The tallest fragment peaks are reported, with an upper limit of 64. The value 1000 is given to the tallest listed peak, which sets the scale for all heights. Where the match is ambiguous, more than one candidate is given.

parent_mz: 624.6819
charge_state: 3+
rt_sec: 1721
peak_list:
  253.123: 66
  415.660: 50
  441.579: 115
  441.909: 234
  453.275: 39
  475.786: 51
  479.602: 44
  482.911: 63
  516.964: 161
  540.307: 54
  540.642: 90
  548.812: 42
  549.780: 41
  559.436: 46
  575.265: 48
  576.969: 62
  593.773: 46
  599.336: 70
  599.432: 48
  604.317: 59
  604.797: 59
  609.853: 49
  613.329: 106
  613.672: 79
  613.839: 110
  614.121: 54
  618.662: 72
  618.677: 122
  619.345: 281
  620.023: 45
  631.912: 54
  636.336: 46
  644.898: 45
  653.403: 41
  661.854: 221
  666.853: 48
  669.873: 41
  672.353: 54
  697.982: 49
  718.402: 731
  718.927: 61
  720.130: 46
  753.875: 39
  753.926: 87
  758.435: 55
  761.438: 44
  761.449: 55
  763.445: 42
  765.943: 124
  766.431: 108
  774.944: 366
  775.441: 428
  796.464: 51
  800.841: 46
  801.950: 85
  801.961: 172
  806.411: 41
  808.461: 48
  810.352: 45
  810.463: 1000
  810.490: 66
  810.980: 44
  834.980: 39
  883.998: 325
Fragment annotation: 453.275 -> internal EPIL, 548.812 -> b10++, 613.329 -> b11++, 618.677 -> parent-H2O+++, 661.854 -> b12++, 718.402 -> b13++, 765.943 -> b14-H2O++, 766.431 -> b14-NH3++, 774.944 -> b14++, 775.441 -> b14++ iso1, 801.950 -> b15-NH3++, 810.463 -> b15++, 883.998 -> b16++
Best hit: KHTSSLKVTNEPILAFS
Confidence: high
Error: +4.6 ppm; Share of listed intensity explained: 52%; Cleavages seen: 7 of 16; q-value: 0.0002; From protein: Delta-1-pyrroline-5-carboxylate dehydrogenase, mitochondrial (Aldh4a1, Q8CHT0); Residues: 24-40; Organism: Mus musculus

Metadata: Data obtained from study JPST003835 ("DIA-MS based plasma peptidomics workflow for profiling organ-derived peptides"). Sample: Mus musculus. Experimental condition: material: liver; extract: endogenous peptide extract. A protease was not used on the sample before the peptides were measured. MS instrument: timsTOF HT.